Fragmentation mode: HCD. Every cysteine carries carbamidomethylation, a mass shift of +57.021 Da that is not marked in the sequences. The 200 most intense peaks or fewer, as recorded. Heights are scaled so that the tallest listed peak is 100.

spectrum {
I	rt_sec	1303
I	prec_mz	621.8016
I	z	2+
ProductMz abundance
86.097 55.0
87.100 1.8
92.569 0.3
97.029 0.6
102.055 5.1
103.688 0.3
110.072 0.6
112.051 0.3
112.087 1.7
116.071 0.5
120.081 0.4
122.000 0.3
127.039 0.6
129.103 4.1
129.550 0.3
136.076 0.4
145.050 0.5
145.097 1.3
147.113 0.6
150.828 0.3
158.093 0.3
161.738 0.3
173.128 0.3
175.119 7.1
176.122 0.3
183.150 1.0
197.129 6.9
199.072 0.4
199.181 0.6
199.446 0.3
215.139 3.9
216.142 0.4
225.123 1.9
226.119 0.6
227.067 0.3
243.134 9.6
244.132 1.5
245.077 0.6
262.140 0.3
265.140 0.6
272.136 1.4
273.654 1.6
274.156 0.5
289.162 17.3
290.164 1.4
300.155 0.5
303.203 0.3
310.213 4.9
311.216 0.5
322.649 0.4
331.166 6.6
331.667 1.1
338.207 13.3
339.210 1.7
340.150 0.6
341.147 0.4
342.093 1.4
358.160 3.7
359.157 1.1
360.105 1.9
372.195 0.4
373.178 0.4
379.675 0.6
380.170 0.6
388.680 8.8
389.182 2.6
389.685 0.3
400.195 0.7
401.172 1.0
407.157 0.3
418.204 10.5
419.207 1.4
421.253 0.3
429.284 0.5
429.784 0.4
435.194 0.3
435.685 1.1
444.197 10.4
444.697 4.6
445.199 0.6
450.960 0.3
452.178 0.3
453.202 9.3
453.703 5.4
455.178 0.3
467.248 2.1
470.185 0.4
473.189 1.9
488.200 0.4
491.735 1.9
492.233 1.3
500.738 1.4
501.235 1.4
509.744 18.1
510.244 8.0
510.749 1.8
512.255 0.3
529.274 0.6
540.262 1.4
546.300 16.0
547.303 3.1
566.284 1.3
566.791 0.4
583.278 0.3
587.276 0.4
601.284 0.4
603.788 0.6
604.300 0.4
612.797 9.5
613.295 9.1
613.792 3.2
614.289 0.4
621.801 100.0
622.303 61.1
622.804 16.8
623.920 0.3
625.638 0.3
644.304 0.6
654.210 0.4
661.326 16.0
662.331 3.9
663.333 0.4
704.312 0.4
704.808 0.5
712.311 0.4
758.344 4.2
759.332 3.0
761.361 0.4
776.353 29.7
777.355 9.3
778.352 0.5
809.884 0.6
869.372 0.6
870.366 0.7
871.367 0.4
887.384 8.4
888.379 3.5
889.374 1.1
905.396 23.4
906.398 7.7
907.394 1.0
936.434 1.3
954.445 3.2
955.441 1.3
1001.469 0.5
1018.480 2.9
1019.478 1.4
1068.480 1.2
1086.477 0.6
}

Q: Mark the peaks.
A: 175.119 [y1 +R]; 289.162 [y2 +N]; 418.204 [y3 +E]; 546.300 [y4 +K]; 661.326 [y5 +D]; 331.166 [y5++]; 776.353 [y6 +D]; 388.680 [y6++]; 905.396 [y7 +E]; 453.202 [y7++]; 1018.480 [y8 +L]; 509.744 [y8++]; 566.284 [y9++ +L]; 225.123 [b2 +[-17.0265]-QL]; 338.207 [b3 +L]; 467.248 [b4 +E]; 954.445 [b8]; 1068.480 [b9 +N]; 158.093 [y1-NH3]; 272.136 [y2-NH3]; 400.195 [y3-H2O]; 529.274 [y4-NH3]; 644.304 [y5-NH3]; 322.649 [y5-NH3++]; 758.344 [y6-H2O]; 759.332 [y6-NH3]; 379.675 [y6-H2O++]; 380.170 [y6-NH3++]; 887.384 [y7-H2O]; 444.197 [y7-H2O++]; 500.738 [y8-H2O++]; 501.235 [y8-NH3++]; 936.434 [b8-H2O]; 197.129 [a2]; 310.213 [a3]; 612.797 [p-H2O++]; 621.801 [p++]; 215.139 [LE-CO internal]; 227.067 [ED-H2O internal]; 243.134 [LE internal]; 245.077 [ED internal]; 340.150 [LED-H2O internal]; 342.093 [EDD-H2O internal]; 358.160 [LED internal]; 359.157 [DDK internal]; 360.105 [EDD internal]; 473.189 [LEDD internal]; 488.200 [EDDK internal]; 86.097 [immonium L/I]; 102.055 [immonium E]; 112.087 [immonium R-NH3]; 87.100 [immonium L/I isotope]; 176.122 [y1 isotope]; 216.142 [LE-CO internal isotope]; 290.164 [y2 isotope]; 311.216 [a3 isotope]; 331.667 [y5++ isotope]; 339.210 [b3 isotope]; 389.182 [y6++ isotope]; 389.685 [y6++ 2nd isotope]; 419.207 [y3 isotope]; 444.697 [y7-H2O++ isotope]; 445.199 [y7-H2O++ 2nd isotope]; 453.703 [y7++ isotope]; 510.244 [y8++ isotope]; 510.749 [y8++ 2nd isotope]; 547.303 [y4 isotope]; 566.791 [y9++ isotope]; 613.295 [p-H2O++ isotope]; 613.792 [p-H2O++ 2nd isotope]; 614.289 [p-H2O++ 3rd isotope]; 622.303 [p++ isotope]; 622.804 [p++ 2nd isotope]; 662.331 [y5 isotope]; 663.333 [y5 2nd isotope]; 777.355 [y6 isotope]; 778.352 [y6 2nd isotope]; 906.398 [y7 isotope]; 907.394 [y7 2nd isotope]; 955.441 [b8 isotope]; 1019.478 [y8 isotope]

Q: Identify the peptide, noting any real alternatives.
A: [-17.0265]-QLLEDDKENR
Confidence: 0.99